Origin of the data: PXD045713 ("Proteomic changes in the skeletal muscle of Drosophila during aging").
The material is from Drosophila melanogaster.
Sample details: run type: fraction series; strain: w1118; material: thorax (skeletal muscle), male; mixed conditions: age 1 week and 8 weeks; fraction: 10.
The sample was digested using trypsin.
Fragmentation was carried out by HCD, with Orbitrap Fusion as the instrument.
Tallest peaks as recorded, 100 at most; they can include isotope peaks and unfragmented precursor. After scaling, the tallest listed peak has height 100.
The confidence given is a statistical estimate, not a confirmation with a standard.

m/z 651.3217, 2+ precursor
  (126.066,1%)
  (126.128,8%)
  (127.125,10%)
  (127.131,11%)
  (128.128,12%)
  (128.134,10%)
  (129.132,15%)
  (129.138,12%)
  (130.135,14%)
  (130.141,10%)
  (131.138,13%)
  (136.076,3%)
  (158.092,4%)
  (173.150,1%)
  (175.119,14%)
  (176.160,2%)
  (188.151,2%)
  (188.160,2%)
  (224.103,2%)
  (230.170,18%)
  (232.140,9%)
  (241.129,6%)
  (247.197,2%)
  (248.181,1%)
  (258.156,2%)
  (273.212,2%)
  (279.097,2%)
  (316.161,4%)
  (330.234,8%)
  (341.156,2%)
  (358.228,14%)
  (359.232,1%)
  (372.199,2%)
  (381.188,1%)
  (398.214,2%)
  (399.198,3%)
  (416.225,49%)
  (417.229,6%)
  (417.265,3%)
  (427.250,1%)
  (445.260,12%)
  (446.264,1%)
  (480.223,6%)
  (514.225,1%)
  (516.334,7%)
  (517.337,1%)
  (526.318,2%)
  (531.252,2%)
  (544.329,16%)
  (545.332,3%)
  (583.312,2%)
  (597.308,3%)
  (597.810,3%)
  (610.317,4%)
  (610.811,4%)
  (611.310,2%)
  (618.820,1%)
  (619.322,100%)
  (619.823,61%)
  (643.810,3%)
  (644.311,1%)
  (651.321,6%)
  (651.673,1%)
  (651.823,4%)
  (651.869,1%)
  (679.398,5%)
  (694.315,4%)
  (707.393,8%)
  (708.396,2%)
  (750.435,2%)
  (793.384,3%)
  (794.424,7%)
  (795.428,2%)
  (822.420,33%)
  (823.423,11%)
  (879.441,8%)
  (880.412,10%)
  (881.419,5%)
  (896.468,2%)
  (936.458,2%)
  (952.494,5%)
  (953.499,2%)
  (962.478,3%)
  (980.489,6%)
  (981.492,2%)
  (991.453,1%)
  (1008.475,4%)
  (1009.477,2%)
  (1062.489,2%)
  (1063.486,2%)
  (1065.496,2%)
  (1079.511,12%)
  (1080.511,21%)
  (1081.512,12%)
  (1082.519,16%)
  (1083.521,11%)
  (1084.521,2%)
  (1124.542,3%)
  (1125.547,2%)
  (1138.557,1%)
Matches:
1) [TMT6plex]-QSVYDGTM[Oxidation]R (prob. 99%)
Matched intensity: 77%
Bonds covered: 8 of 8
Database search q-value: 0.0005
From protein: Short stop, isoform H (shot, A1Z9J3)
Position in protein: 7914-7922
Protein's organism: Drosophila melanogaster
Observed mass: 1300.629 Da
Interpreted peaks:
m/z 175.119: y1
m/z 480.223: y4
m/z 358.228: b1
m/z 445.260: b2
m/z 544.329: b3
m/z 707.393: b4
m/z 822.420: b5
m/z 879.441: b6
m/z 980.489: b7
m/z 158.092: y1-17
m/z 258.156: y2-64
m/z 416.225: y4-64
m/z 531.252: y5-64
m/z 694.315: y6-64
m/z 793.384: y7-64
m/z 880.412: y8-64
m/z 427.250: b2-18
m/z 526.318: b3-18
m/z 962.478: b7-18
m/z 330.234: a1
m/z 417.265: a2
m/z 516.334: a3
m/z 679.398: a4
m/z 794.424: a5
m/z 952.494: a7
m/z 619.322: precursor-64^2
m/z 651.321: precursor^2
m/z 136.076: immonium Y
m/z 230.170: cleaved tag
m/z 126.128: reporter ion
m/z 127.125: reporter ion
m/z 127.131: reporter ion
m/z 128.128: reporter ion
m/z 128.134: reporter ion
m/z 129.132: reporter ion
m/z 129.138: reporter ion
m/z 130.135: reporter ion
m/z 130.141: reporter ion
m/z 131.138: reporter ion
m/z 359.232: b1 13C
m/z 417.229: y4-64 13C
m/z 446.264: b2 13C
m/z 517.337: a3 13C
m/z 545.332: b3 13C
m/z 619.823: precursor-64^2 13C
m/z 651.823: precursor^2 13C
m/z 708.396: b4 13C
m/z 795.428: a5 13C
m/z 823.423: b5 13C
m/z 881.419: y8-64 13C
m/z 953.499: a7 13C
m/z 981.492: b7 13C